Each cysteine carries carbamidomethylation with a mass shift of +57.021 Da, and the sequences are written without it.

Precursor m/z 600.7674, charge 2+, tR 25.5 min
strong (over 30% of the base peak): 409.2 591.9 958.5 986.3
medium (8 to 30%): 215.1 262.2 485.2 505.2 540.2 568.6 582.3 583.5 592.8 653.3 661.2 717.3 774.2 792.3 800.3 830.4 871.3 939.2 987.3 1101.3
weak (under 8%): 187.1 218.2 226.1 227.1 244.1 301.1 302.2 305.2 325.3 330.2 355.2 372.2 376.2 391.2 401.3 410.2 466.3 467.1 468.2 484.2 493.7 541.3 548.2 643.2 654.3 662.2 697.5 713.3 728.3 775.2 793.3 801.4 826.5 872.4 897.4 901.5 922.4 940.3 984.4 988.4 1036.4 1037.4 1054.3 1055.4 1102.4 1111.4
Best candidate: VDDAM[Oxidation]LMFDK
Conf.: very strong
Explained intensity: 66%
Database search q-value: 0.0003
Measured neutral mass: 1199.520 Da
Order not shown by the fragments: none
Labelled peaks:
precursor-H2O 2+	591.9
y8	986.3
y3	409.2
y4	540.2
y5	653.3
y8 M+1	987.3
b7	792.3
y6	800.3
y7	871.3
b6	661.2
b8	939.2
b2	215.1
y2	262.2
y9	1101.3
b7-H2O	774.2
b9	1054.3
b5	548.2
b7 M+1	793.3
y4 M+1	541.3
y7 M+1	872.4
y6 M+1	801.4
y2-H2O	244.1
y9 M+1	1102.4
b9 M+1	1055.4
b6-H2O	643.2
y5 M+1	654.3
y3 M+1	410.2
b3	330.2
y8 2+	493.7
b8 M+1	940.3
b6 M+1	662.2
b7-H2O M+1	775.2
a2	187.1
y3-H2O	391.2
b9-H2O	1036.4

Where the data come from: Material from Xenopus laevis was analysed. The sample: material: oocytes; extract: glutathione pull-down, in-gel tryptic digest. The protein sample was treated with trypsin for digestion. Recorded on LTQ Orbitrap Velos. MS2 resolution: low (0.5 m/z tolerance).